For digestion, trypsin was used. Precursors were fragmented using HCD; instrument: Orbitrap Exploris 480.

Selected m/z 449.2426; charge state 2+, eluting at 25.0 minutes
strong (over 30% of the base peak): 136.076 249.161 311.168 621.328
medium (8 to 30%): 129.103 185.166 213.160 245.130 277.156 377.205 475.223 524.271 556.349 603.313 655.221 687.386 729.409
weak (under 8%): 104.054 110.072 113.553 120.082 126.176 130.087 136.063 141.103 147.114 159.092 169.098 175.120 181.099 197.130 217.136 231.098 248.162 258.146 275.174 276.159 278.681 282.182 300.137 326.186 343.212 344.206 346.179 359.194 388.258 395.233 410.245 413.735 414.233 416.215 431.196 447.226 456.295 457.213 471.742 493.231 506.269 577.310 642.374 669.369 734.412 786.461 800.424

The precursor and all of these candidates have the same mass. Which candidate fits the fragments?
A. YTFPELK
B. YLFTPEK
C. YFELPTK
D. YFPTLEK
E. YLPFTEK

E; YLPFTEK.

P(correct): 0.99
Assignments: Imm-F = 120.082; y1-H2O = 129.103; y1-NH3 = 130.087; Imm-Y = 136.076; y1 = 147.114; int PF-CO = 217.136; int TE = 231.098; int PF = 245.130; a2 = 249.161; y2-H2O = 258.146; y2 = 276.159; b2 = 277.156; y5(2+) = 311.168; int PFT = 346.179; y3-H2O = 359.194; y3 = 377.205; int PFTE = 475.223; y4-H2O = 506.269; y4 = 524.271; y5-H2O = 603.313; y5 = 621.328; y6 = 734.412